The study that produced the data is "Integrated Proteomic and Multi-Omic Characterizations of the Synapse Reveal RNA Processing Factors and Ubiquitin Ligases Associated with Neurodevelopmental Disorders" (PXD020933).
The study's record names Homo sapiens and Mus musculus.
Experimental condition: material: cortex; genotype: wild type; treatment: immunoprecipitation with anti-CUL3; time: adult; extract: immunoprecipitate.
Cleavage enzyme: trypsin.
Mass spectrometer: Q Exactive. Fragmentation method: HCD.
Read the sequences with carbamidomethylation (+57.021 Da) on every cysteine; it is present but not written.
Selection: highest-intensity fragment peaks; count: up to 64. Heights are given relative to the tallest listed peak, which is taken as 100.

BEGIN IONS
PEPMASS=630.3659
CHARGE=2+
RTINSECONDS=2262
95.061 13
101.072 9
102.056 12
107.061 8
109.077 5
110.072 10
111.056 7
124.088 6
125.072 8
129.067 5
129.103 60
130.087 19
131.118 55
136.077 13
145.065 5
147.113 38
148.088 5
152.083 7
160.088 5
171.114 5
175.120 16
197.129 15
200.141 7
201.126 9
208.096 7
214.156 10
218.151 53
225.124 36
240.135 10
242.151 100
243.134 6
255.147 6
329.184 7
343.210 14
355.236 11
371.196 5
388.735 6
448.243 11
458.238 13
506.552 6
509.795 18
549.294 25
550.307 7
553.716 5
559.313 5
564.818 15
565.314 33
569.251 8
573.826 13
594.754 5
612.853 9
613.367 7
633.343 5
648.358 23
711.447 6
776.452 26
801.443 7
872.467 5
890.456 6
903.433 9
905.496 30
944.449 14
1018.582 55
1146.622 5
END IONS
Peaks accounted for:
242.151: b2
129.103: y1-H2O
1018.582: y9
218.151: y2
147.113: y1
225.124: b2-NH3
565.314: y10-NH3++
905.496: y8
776.452: y7
549.294: y5
648.358: y6
130.087: y1-NH3
509.795: y9++
564.818: y10-H2O++
573.826: y10++
102.056: immonium E
448.243: y4
355.236: b3
214.156: a2
101.072: immonium Q
201.126: y2-NH3
329.184: y3-H2O
200.141: y2-H2O
243.134: int LE
711.447: b6
388.735: y7++
371.196: int QLE
Best match: LQLEKVTTEAK
Conf.: 99%
Other candidates: none
Modifications: none | Formula: C55H98N14O19 | Calculated monoisotopic mass: 1258.7133 Da | Precursor error: +3.2 ppm | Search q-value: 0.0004